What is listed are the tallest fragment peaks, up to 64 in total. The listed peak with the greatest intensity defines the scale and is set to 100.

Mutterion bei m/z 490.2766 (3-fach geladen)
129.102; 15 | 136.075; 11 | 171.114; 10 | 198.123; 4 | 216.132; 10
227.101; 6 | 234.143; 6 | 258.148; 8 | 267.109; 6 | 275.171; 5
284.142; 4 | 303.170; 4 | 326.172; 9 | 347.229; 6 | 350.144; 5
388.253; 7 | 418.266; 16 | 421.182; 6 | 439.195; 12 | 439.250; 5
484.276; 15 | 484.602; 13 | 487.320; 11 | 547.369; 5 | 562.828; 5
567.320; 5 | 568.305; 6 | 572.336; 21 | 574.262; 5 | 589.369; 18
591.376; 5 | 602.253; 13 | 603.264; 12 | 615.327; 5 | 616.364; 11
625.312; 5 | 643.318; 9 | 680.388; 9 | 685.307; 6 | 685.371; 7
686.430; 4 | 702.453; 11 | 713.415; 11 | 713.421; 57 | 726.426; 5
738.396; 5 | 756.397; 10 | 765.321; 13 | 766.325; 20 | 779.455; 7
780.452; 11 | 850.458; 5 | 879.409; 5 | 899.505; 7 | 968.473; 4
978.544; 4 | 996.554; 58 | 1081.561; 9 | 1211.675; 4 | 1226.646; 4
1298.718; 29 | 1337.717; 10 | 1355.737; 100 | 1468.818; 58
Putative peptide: LGSSKPWPEVLQK (confidence 99%)
Modifications: none | Theoretical neutral mass: 1467.8086 Da | Precursor error: -0.4 ppm | Matched intensity: 59% | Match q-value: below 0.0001 | Neutral mass: 1467.808 Da | Order taken from the database: Q12-K13
Ions assigned:
129.102; 15 "y1-H2O" | 136.075; 11 "?" | 171.114; 10 "b2" | 198.123; 4 "?" | 216.132; 10 "?"
227.101; 6 "internal PE" | 234.143; 6 "?" | 258.148; 8 "b3" | 267.109; 6 "?" | 275.171; 5 "y2"
284.142; 4 "internal PW" | 303.170; 4 "?" | 326.172; 9 "internal PEV" | 347.229; 6 "?" | 350.144; 5 "?"
388.253; 7 "y3" | 418.266; 16 "?" | 421.182; 6 "?" | 439.195; 12 "?" | 439.250; 5 "?"
484.276; 15 "prec-H2O+++" | 484.602; 13 "prec-NH3+++" | 487.320; 11 "y4" | 547.369; 5 "?" | 562.828; 5 "y9++"
567.320; 5 "?" | 568.305; 6 "?" | 572.336; 21 "?" | 574.262; 5 "?" | 589.369; 18 "?"
591.376; 5 "?" | 602.253; 13 "?" | 603.264; 12 "?" | 615.327; 5 "?" | 616.364; 11 "y5"
625.312; 5 "?" | 643.318; 9 "?" | 680.388; 9 "?" | 685.307; 6 "?" | 685.371; 7 "?"
686.430; 4 "?" | 702.453; 11 "?" | 713.415; 11 "?" | 713.421; 57 "y6" | 726.426; 5 "?"
738.396; 5 "b7-H2O" | 756.397; 10 "b7" | 765.321; 13 "?" | 766.325; 20 "?" | 779.455; 7 "?"
780.452; 11 "?" | 850.458; 5 "?" | 879.409; 5 "?" | 899.505; 7 "y7" | 968.473; 4 "?"
978.544; 4 "y8-H2O" | 996.554; 58 "y8" | 1081.561; 9 "b10" | 1211.675; 4 "y10" | 1226.646; 4 "?"
1298.718; 29 "y11" | 1337.717; 10 "y12-H2O" | 1355.737; 100 "y12" | 1468.818; 58 "prec"

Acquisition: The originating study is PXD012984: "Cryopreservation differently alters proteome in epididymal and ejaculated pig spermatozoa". The sample material stems from Sus scrofa domesticus. The sample: material: spermatozoa. Digested with trypsin. The instrument in this experiment was TripleTOF 5600.